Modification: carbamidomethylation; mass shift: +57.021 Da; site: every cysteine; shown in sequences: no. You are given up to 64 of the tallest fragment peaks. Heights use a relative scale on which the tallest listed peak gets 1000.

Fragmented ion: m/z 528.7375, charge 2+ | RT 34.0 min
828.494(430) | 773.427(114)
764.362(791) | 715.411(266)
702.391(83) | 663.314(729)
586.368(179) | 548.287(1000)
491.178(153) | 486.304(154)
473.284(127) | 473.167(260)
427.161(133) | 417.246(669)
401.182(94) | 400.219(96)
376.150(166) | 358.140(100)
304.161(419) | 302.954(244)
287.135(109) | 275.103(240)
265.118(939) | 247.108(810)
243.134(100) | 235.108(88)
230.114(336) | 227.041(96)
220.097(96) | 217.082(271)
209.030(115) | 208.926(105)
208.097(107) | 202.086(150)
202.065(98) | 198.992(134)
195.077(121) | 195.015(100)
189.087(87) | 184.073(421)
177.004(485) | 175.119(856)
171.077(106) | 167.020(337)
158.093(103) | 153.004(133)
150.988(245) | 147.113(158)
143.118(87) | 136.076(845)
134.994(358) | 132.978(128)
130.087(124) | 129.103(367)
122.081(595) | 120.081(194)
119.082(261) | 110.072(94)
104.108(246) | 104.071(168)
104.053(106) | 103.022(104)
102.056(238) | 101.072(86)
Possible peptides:
* EYTDMLER: 99%
Calculated monoisotopic mass: 1055.4594 Da | Intensity explained: 46% | Residues whose order the peaks leave open: E1-Y2
Fragment annotation: y1 175.119, y2 304.161, y3 417.246, y4 548.287, y5 663.314, y6 764.362, y1-NH3 158.093, y2-NH3 287.135, y3-NH3 400.219, b2-H2O 275.103, b3-H2O 376.150, b4-H2O 491.178, a1 102.056, a2 265.118, TD-CO internal 189.087, TD internal 217.082, LE internal 243.134, immonium M 104.053, immonium Y 136.076
Probably co-isolated: TQLELAQVR/2 at m/z 529.30, with b2 230.114, y4 473.284, y5 586.368, y6 715.411, y7 828.494

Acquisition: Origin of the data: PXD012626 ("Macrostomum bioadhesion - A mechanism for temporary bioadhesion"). Sample source (organism): Macrostomum lignano. Experimental condition: strain: DV1. Peptides were generated by digestion with trypsin. Fragmentation: HCD; instrument: Q Exactive.